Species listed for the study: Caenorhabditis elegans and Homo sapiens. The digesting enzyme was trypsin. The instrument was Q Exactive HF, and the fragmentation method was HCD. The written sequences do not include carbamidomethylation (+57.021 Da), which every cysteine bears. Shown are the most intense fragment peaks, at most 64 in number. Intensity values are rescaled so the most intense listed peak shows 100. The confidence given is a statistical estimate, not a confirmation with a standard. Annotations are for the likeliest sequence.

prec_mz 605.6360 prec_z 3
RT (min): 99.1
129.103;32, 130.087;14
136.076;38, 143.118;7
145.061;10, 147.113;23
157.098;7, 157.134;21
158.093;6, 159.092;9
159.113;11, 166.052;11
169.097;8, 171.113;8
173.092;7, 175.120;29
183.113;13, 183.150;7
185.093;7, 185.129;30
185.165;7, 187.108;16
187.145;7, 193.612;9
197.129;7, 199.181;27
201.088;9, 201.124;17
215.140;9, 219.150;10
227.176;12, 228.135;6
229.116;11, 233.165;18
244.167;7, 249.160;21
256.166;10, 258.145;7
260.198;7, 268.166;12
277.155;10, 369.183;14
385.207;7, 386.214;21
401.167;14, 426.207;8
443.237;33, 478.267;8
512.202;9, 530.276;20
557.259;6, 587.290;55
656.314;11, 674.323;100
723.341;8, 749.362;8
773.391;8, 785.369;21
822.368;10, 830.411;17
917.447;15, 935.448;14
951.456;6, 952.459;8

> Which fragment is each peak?
mz,ion
175.12,y1
386.21,y4
193.61,y4++
443.24,y5
587.29,y7
674.32,y8
773.39,y9
830.41,y10
917.45,y11
185.13,b2
256.17,b3
385.21,b4
557.26,b6
785.37,b8
158.09,y1-NH3
426.21,y5-NH3
656.31,y8-H2O
157.13,a2
129.10,internal GV-CO
143.12,internal GL-CO
145.06,internal SG
157.10,internal GV
159.11,internal VS-CO
169.10,internal VS-H2O
171.11,internal GL
173.09,internal AE-CO
183.11,internal LS-H2O
187.11,internal VS
201.09,internal AE
201.12,internal LS
258.15,internal LSG
401.17,internal N(deam)GLD

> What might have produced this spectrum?
- LAAEN(deam)GLDLSGVSGSGPGGR - 95%

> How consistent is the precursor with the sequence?
The mass error is +3.1 ppm, as the calculated m/z is 605.6341.

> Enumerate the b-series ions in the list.
b2, b3, b4, b6 and b8.

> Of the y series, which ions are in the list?
y1, y4, y5, y7, y8, y9, y10 and y11.

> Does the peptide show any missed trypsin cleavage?
None.